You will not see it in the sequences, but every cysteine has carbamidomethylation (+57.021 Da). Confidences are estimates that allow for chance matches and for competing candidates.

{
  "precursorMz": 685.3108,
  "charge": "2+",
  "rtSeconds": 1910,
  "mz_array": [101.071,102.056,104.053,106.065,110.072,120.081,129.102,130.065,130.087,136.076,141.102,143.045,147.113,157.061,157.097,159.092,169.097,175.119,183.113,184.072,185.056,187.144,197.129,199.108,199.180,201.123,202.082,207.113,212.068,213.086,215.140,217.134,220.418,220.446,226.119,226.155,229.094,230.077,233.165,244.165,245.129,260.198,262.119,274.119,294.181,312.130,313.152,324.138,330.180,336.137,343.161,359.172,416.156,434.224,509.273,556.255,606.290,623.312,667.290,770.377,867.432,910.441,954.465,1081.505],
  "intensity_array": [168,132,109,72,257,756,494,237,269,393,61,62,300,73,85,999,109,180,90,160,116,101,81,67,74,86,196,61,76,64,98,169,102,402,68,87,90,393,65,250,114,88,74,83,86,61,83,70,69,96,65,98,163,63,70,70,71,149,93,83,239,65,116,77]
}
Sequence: NDWSPFNNTFK
Confidence: 0.99
Modified residues: none | Calculated mass: 1368.6099 Da | Precursor error: -2.1 ppm | Matched intensity: 52% | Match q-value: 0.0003 | Protein match: Eukaryotic translation initiation factor 5B (PF3D7_0607000, C6KSR8) | Protein positions: 527-537 | Observed mass: 1368.607 Da | Order not shown by the fragments: N1-D2, N8-T9
Assignments: imm(F) (120.081) | y(1)-H2O (129.102) | y(1)-NH3 (130.087) | y(1) (147.113) | imm(W) (159.092) | a(2) (202.082) | b(2)-H2O (212.068) | int. PF-CO (217.134) | int. NN (229.094) | b(2) (230.077) | int. PF (245.129) | int. FN (262.119) | int. WS (274.119) | y(2) (294.181) | int. PFN (359.172) | b(3) (416.156) | y(7) 2+ (434.224) | y(4) (509.273) | y(5)-NH3 (606.290) | y(5) (623.312) | y(6) (770.377) | y(7) (867.432) | y(8) (954.465)

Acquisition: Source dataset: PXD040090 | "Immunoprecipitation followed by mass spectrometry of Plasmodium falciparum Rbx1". Biological source: Plasmodium falciparum 3D7. Conditions of this sample: genotype: episomal PfRbx1-myc expression; treatment: Myc-Trap immunoprecipitation; extract: anti-Myc immunoprecipitate eluate. The protein sample was treated with trypsin for digestion. The instrument in this experiment was Q Exactive HF; ions were fragmented by HCD.